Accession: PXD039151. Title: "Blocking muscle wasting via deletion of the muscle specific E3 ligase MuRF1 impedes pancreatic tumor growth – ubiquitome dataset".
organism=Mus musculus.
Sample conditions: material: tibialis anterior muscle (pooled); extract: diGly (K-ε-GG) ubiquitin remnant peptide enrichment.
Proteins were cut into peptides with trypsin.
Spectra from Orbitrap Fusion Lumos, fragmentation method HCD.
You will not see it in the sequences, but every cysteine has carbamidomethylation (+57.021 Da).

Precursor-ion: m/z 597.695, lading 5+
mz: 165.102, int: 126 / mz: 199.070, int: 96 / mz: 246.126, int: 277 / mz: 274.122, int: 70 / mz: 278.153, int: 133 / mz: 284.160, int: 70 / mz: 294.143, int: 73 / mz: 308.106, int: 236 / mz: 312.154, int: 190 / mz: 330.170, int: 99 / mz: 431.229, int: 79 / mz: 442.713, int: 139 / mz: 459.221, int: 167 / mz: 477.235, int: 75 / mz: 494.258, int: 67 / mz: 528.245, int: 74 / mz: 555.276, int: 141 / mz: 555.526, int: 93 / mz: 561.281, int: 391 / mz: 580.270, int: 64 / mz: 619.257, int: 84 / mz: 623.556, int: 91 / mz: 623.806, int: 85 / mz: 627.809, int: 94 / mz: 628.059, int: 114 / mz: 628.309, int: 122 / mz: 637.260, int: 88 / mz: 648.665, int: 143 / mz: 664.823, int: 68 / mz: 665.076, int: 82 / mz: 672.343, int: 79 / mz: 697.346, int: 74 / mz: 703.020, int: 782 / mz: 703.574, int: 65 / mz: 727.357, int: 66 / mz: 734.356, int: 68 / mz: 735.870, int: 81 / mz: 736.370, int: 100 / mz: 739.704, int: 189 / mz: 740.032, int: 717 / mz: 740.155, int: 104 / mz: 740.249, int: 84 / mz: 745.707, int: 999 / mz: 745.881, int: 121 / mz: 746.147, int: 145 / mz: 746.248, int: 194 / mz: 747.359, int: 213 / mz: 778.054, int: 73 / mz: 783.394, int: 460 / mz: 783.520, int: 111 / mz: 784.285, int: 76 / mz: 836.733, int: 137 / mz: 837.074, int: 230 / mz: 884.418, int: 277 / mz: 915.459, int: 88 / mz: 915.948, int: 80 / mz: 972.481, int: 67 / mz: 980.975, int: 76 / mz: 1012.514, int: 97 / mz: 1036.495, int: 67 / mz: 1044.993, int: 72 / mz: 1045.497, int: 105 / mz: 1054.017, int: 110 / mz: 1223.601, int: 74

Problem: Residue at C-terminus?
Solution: That is lysine (K).

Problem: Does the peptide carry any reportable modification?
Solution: No, there is none to report.

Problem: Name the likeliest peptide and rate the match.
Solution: ESIFCIQYNVRAFMNVKHWPWMK
Confidence: secure

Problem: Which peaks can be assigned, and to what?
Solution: b2-H2O 199.070 | int CI-CO 246.126 | int CI 274.122 | y2 278.153 | int FC 308.106 | b3-H2O 312.154 | b3 330.170 | y6++ 442.713 | b4-H2O 459.221 | b4 477.235 | y4 561.281 | b5-H2O 619.257 | b5 637.260 | y15+++ 648.665 | y16+++ 703.020 | y17+++ 745.707 | y5 747.359 | y18+++ 783.394 | y19+++ 836.733 | y19+++ 13C 837.074 | y6 884.418 | y14++ 915.459 | y15++ 972.481 | y7 1012.514 | y16-NH3++ 1045.497 | y16++ 1054.017

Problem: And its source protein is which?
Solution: Myosin-4 (Myh4, Q5SX39), residues 813 to 835 (other genes whose proteins hold it: 2).

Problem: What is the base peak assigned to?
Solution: m/z 745.707 is due to y17+++, that is, the last 17 residues (QYNVRAFMNVKHWPWMK), charge 3+.

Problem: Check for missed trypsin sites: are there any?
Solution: Missed sites: 2, after R11 and K17.